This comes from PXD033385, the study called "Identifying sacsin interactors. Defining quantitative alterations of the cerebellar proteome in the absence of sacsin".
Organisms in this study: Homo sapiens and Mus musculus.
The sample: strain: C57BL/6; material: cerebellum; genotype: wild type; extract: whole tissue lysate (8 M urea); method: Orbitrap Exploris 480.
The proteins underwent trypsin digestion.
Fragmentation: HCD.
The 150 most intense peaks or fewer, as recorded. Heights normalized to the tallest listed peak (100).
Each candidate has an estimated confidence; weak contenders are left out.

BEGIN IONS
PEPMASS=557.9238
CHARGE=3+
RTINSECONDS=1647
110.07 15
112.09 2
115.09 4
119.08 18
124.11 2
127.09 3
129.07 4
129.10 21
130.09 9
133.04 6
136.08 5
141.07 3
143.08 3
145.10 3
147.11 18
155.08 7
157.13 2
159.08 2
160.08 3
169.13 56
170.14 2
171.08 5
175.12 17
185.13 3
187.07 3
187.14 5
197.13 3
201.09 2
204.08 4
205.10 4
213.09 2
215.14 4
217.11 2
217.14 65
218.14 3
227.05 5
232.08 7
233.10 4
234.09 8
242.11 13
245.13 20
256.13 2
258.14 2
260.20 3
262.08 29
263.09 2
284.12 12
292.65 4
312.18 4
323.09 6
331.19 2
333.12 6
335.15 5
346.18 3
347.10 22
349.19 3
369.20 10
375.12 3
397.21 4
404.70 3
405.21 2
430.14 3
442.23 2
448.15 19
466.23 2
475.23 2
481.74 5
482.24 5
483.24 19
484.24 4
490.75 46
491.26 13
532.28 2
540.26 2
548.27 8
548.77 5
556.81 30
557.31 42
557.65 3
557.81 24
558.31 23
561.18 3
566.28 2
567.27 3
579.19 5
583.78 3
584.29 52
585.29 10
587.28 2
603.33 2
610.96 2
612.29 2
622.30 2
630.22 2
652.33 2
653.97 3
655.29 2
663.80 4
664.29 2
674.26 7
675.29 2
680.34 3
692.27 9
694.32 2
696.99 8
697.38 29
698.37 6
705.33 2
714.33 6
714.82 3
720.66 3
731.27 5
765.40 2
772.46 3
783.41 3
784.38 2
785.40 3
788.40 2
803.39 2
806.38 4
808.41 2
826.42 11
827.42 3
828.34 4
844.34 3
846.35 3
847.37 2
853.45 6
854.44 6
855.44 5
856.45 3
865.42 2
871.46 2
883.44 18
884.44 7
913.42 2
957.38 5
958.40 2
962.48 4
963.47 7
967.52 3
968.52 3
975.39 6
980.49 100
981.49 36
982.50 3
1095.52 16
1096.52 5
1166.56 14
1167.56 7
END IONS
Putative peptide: IMTC(+57.02)ADPGEITNGHR, probability 0.99
Modified residues: carbamidomethylation on C4; Molecular formula: C67H110N22O24S2; Calculated monoisotopic mass: 1670.7505 Da; Matched intensity: 63%; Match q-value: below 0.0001; From protein: Seizure 6-like protein 2 (Sez6l2, Q4V9Z5); Position in protein: 702-716; Organism: Mus musculus; Observed mass: 1670.750 Da
Assignments:
y1 175.12
y2 312.18
y3 369.20
y4 483.24
y5 584.29
y5(2+) 292.65
y6 697.38
y6(2+) 349.19
y7 826.42
y8 883.44
y8(2+) 442.23
y9 980.49
y9(2+) 490.75
y10 1095.52
y10(2+) 548.27
y11 1166.56
y11(2+) 583.78
y12(2+) 663.80
y13(2+) 714.33
b2 245.13
b3 346.18
b6 692.27
b8 846.35
b9 975.39
y5-H2O 566.28
y5-NH3 567.27
y6-NH3 680.34
y7-H2O 808.41
y7-H2O(2+) 404.70
y8-H2O 865.42
y9-H2O 962.48
y9-NH3 963.47
y9-H2O(2+) 481.74
y12-NH3(2+) 655.29
b6-H2O 674.26
b8-H2O 828.34
b9-H2O 957.38
a2 217.14
int PG-CO 127.09
int PG 155.08
int AD-CO 159.08
int AD 187.07
int IT-CO 187.14
int IT-H2O 197.13
int C(+57.02)A-CO 204.08
int MT-CO 205.10
int DP 213.09
int IT 215.14
int C(+57.02)A 232.08
int MT 233.10
int TC(+57.02)-CO 234.09
int TC(+57.02) 262.08
int ADP 284.12
int TC(+57.02)A 333.12
int C(+57.02)AD 347.10
int PGEI 397.21
int TC(+57.02)AD 448.15
imm(H) 110.07
imm(R-NH3) 112.09
imm(C(cam)) 133.04
a2 isotope 218.14
int TC(+57.02) isotope 263.09
y7-H2O(2+) isotope 405.21
y9-H2O(2+) isotope 482.24
y4 isotope 484.24
y5 isotope 585.29
y12(2+) isotope 664.29
y6 isotope 698.37
y7 isotope 827.42
y8 isotope 884.44
b9-H2O isotope 958.40
y9 isotope 981.49
y9 2nd isotope 982.50
y10 isotope 1096.52
y11 isotope 1167.56